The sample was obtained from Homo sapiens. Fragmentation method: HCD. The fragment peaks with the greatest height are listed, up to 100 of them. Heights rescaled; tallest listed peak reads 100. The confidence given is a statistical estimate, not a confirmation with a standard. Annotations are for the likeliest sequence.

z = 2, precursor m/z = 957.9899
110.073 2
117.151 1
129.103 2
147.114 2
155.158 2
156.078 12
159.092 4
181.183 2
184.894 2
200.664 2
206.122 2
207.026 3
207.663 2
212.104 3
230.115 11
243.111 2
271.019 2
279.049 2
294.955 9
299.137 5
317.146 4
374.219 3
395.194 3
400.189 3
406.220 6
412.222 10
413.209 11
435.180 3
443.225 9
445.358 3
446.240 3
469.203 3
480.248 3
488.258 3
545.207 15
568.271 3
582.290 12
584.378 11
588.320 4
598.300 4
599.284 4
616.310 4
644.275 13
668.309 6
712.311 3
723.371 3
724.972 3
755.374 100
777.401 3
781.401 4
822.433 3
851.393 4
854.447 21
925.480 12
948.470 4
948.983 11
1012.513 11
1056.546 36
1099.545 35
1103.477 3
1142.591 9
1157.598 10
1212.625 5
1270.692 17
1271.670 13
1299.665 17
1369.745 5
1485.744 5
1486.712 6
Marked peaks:
y1 +H	156.078
y4 +SSI	443.225
y7 +PSQ	755.374
y8 +V	854.447
y9 +A	925.480
y10 +S	1012.513
y11 +S	1099.545
y12 +L	1212.625
y13 +S	1299.665
y14 +W	1485.744
b2 +QT	230.115
b3 +S	317.146
b5 +LW	616.310
b2-H2O	212.104
b3-H2O	299.137
b4-H2O	412.222
b4-NH3	413.209
b5-H2O	598.300
b5-NH3	599.284
b11-H2O	1142.591
a5	588.320
parent-H2O++	948.983
int(TSLW)	488.258
imm H	110.073
imm W	159.092
Peptide candidates:
- QTSLWSLSSAVPSQSSIH (prob. 0.99)
PTMs: none; Molecular formula: C83H131N23O29; Explained intensity: 57%; Residues whose order the peaks leave open: Q1-T2, P12-Q14, S15-I17